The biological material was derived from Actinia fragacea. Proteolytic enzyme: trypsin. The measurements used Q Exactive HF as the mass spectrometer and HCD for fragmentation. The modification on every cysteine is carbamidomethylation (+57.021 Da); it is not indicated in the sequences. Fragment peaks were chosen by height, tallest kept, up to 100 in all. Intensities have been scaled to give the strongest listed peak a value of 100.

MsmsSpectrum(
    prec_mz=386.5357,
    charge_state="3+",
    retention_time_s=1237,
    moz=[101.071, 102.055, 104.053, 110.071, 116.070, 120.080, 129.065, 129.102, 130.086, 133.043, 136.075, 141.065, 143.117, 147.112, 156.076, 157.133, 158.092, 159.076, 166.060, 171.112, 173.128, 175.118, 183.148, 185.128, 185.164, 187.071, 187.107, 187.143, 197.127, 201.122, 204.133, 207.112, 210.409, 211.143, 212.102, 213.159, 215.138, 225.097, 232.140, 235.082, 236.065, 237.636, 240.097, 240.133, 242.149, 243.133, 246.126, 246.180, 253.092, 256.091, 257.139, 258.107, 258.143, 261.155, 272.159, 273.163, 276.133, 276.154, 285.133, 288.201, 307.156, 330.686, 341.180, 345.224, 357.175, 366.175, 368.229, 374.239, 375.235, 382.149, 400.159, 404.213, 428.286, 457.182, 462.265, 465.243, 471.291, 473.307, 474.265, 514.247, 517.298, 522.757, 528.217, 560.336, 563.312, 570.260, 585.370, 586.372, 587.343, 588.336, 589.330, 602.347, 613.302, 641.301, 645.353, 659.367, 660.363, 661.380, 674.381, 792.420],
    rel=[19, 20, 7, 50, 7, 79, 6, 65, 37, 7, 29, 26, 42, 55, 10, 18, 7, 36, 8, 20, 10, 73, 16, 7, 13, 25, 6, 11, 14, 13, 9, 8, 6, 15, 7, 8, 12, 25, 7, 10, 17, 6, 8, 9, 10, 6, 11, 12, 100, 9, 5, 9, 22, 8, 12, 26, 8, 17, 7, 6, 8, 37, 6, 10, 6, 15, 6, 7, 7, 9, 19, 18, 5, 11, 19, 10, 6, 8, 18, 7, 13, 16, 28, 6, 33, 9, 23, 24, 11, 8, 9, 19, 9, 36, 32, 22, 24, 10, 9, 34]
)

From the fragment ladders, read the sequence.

Taking the precursor at m/z 386.5357 with its charge of 3+, we get a neutral mass of 1156.585 Da.

y ladder, starting at 19.018 for water plus a proton, read from the C-terminus:
y1 147.112: +128.094 = K
y2 276.154: +129.042 = E
y3 404.213: +128.059 = Q
y4 517.298: +113.085 = L/I
y5 588.336: +71.038 = A
y6 645.353: +57.017 = G
y7 792.420: +147.067 = F
Last y ion to MH+: 365.17 = an unread stretch

Start at 1.007 (a proton) and follow the b series from the N-terminus:
b? 366.175: +365.168 = an unread stretch
b? 570.260: +204.085 = possibly F + G (order not shown)
b? 641.301: +71.041 = A

Combined: (365.168 Da)FGALQEK. These steps give only the mass of each gap. L = Leu or Ile.

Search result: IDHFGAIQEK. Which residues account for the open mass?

The gap of 365.168 is IDH, calculated 365.170.
Total: 1156.588 Da calculated, 1156.585 Da from the precursor.

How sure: very strong
Fragment matches:
- imm F, 120.080
- y1-H2O, 129.102
- y1, 147.112
- imm H, 110.071
- y1-NH3, 130.086
- b6, 641.301
- y7, 792.420
- y6, 645.353
- y2-H2O, 258.143
- imm E, 102.055
- imm Q, 101.071
- int. DHF, 400.159
- y3, 404.213
- y2, 276.154
- y9^2, 522.757
- b3, 366.175
- y4, 517.298
- a2, 201.122
- int. DHFG, 457.182
- int. GAI, 242.149
- y8^2, 465.243
- a6, 613.302
- b5, 570.260
- int. FGA, 276.133
- y5, 588.336
- y9-NH3^2, 514.247